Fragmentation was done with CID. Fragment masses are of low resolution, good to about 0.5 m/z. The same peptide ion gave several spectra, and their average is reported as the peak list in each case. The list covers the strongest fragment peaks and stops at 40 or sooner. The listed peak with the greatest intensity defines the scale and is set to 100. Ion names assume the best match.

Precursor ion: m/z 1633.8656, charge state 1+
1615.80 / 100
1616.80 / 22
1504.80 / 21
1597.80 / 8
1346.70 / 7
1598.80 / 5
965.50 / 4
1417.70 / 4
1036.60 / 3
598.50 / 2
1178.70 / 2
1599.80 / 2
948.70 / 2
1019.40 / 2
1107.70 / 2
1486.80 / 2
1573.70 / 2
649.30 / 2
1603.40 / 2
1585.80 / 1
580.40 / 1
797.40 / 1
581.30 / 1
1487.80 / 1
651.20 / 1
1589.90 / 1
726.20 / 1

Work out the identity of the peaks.
965.50 = y(10)+; 1178.70 = y(13)+; 1346.70 = y(15)+; 1417.70 = y(16)+; 1504.80 = y(17)+; 1615.80 = p-H2O+

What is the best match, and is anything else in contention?
ESAPAAAAPAAQPALAAR
Reliability: almost certain